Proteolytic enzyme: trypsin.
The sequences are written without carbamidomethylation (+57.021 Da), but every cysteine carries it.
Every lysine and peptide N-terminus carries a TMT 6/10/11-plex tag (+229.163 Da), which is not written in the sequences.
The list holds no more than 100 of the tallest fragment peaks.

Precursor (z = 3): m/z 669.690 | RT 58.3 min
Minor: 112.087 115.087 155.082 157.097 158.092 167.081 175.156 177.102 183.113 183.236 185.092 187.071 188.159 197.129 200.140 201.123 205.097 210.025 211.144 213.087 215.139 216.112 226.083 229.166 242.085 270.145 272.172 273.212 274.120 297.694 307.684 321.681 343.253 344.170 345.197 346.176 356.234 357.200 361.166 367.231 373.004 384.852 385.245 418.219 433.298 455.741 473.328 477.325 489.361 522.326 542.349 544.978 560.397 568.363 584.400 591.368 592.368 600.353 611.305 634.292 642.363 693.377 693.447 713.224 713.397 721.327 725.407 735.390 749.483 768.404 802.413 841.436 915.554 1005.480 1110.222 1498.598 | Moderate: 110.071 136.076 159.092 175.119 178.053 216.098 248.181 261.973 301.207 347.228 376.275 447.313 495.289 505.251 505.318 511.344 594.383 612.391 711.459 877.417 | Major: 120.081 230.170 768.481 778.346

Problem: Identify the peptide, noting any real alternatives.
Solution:
1. APLTVGFSQVGSESGWR - near certain, 99%

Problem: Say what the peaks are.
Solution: 112.087 is immonium R-NH3; 120.081 is immonium F; 157.097 is VG internal; 158.092 is y1-NH3; 159.092 is immonium W; 175.119 is y1; 177.102 is GF-CO internal; 183.113 is TV-H2O internal; 197.129 is LT-H2O internal; 201.123 is TV internal; 205.097 is GF internal; 211.144 is PL internal; 215.139 is LT internal; 216.098 is SQ internal; 230.170 is cleaved tag; 273.212 is a1; 301.207 is b1; 344.170 is y2-NH3; 361.166 is y6++; 418.219 is y3; 505.251 is y4; 511.344 is b3; 584.400 is a4; 594.383 is b4-H2O; 612.391 is b4; 634.292 is y5; 693.447 is b5-H2O; 711.459 is b5; 721.327 is y6; 768.481 is b6; 778.346 is y7; 877.417 is y8; 915.554 is b7; 1005.480 is y9

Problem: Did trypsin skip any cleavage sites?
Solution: Zero.

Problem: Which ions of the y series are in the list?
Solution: y1, y3, y4, y5, y6, y7, y8 and y9.

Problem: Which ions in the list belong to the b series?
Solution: b1, b3, b4, b5, b6 and b7.